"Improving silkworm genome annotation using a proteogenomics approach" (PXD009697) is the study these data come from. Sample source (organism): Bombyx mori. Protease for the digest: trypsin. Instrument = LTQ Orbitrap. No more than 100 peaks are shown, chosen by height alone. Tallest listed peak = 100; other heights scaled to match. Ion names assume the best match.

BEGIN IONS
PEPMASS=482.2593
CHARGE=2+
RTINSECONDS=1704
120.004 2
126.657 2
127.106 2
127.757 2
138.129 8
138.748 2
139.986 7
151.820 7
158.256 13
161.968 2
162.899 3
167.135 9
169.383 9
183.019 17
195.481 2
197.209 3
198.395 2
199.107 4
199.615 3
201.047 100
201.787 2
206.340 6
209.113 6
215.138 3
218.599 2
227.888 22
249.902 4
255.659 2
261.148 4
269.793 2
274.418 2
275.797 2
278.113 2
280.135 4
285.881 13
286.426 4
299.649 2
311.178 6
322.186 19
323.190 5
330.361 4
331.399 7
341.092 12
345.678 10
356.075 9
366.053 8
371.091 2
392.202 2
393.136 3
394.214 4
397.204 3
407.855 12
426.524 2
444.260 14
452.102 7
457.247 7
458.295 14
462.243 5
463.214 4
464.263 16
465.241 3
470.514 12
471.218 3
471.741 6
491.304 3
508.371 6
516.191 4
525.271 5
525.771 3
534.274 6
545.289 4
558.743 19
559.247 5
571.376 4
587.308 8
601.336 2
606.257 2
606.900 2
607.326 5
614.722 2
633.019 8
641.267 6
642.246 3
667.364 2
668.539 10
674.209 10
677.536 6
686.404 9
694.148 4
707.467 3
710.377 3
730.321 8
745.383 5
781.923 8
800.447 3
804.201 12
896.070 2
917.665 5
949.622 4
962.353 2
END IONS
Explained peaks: 458.295: y4; 571.376: y5 +I; 686.404: y6 +N[+0.9840]; 800.447: y7 +N; 278.113: b2 +YN; 393.136: b3 +N[+0.9840]
Hits:
  YNN[+0.9840]IPTIK (35%)